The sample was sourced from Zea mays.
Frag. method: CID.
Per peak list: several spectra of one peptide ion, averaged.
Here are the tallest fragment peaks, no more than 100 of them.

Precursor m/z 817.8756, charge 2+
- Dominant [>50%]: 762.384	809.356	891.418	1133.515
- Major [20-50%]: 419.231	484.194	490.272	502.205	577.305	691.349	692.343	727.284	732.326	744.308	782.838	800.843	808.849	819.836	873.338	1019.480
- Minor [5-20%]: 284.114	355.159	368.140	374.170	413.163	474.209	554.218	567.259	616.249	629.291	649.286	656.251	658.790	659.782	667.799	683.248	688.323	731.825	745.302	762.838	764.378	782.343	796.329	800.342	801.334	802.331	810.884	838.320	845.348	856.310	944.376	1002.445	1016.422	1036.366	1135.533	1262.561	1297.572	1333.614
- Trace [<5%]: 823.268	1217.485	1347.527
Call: ATEAENQEANSAMLR, very strong
Mods: none
Chemical formula: C64H107N21O27S
Share of listed intensity explained: 71%
Bonds covered: 13 of 14
Residues the ladder does not order: L14-R15
Fragment matches:
284.114  b3-H2O
355.159  b4-H2O
419.231  y3
474.209  a5
484.194  b5-H2O
490.272  y4
502.205  b5
567.259  y10++
577.305  y5
616.249  b6
658.790  y12-NH3++
691.349  y6
692.343  y6 iso1
727.284  b7-NH3
731.825  y13++
744.308  b7
745.302  b7 iso1
762.384  y7
782.343  y14++
782.838  y14++ iso1
808.849  precursor-H2O++
809.356  precursor-NH3++
845.348  a8
856.310  b8-NH3
873.338  b8
891.418  y8
944.376  b9
1002.445  y9-NH3
1019.480  y9
1133.515  y10
1262.561  y11
1333.614  y12
1347.527  b13